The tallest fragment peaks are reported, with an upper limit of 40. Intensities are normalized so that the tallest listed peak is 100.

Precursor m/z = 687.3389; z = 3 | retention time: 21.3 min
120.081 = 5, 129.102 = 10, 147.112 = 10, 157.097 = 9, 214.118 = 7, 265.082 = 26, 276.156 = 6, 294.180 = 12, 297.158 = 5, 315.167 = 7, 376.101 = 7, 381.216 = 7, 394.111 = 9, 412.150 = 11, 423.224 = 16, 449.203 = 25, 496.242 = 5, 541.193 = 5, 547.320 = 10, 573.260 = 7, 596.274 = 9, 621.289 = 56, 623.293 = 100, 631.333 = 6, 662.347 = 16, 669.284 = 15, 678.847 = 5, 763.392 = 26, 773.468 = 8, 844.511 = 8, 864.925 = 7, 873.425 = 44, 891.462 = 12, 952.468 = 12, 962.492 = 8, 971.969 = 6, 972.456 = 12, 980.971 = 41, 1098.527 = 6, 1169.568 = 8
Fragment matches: 129.102 is a2, 157.097 is b2, 214.118 is b3, 297.158 is b4-H2O, 315.167 is b4, 547.320 is y5, 662.347 is y6, 763.392 is y7, 864.925 is y16-NH3++, 873.425 is y16++, 891.462 is y8, 952.468 is y18++, 962.492 is y9, 971.969 is y19-H2O++, 972.456 is y19-NH3++, 980.971 is y19++, 1098.527 is b11, 1169.568 is b12
Top hit: VGGTPSREQDAAQTDGLRTT
Estimated confidence: 90%
Molecular formula: C82H138N28O34; Calculated mass: 2058.9930 Da; Error: +0.9 ppm; From protein: Synaptopodin-2 (SYNPO2, Q9UMS6); Location: 514-533; Species: Homo sapiens; Measured neutral mass: 2058.995 Da

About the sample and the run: Species sampled: Homo sapiens. Fragmentation technique: HCD.